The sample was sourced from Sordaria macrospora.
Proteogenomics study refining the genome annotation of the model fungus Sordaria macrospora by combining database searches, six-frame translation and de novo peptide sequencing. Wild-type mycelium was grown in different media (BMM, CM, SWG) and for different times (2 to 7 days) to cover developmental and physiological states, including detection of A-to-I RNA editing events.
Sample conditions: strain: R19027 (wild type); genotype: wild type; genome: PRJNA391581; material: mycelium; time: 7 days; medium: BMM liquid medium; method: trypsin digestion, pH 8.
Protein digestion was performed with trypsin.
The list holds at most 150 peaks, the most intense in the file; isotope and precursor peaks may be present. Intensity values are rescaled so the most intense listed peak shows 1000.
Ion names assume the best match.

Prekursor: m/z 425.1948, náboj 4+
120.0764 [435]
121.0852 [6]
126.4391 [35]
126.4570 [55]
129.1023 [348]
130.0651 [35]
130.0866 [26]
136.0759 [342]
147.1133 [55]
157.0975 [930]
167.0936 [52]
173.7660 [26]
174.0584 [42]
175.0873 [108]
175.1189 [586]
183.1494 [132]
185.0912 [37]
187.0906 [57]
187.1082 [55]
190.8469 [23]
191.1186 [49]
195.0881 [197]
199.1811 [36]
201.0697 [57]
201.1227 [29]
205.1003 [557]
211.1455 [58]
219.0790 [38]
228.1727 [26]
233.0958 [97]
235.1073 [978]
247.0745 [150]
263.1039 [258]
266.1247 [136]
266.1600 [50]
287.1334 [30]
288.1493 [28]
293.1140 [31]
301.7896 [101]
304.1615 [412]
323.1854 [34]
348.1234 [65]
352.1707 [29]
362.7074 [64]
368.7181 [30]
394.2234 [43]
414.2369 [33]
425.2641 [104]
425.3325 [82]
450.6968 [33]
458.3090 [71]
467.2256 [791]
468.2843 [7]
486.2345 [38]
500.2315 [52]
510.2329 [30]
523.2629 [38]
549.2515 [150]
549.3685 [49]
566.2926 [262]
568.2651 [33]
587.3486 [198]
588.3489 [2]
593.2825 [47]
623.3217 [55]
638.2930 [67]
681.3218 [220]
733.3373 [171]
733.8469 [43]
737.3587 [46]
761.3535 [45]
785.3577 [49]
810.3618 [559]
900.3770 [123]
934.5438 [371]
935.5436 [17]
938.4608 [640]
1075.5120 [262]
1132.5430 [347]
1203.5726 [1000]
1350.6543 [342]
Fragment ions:
mz,ion
175.12,y1 +R
304.16,y2 +E
467.23,y3 +Y
566.29,y4 +V
681.32,y5 +D
810.36,y6 +E
938.46,y7 +K
1075.51,y8 +H
1132.54,y9 +G
1203.57,y10 +A
1350.65,y11 +F
733.34,y12^2 +D
233.10,b2 +TM
348.12,b3 +D
287.13,y2-17
593.28,y10-18^2
205.10,a2
167.09,internal GH-28
195.09,internal GH
219.08,internal MD-28
235.11,internal DF-28
247.07,internal MD
263.10,internal DF
266.12,internal AGH
266.16,internal HK
293.11,internal YE
323.19,internal GHK
510.23,internal HKED
136.08,imm Y
First choice: TMDFAGHKEDVYER (firm)
Modifications: none
Formula: C73H108N20O25S
Precursor error: -0.8 ppm
Explained intensity: 65%
Bond coverage: 12 of 13
Protein match: Ketol-acid reductoisomerase, mitochondrial (SMACR_03111, A0A8S8ZUD5)
Position in protein: 55-68
Observed mass: 1696.750 Da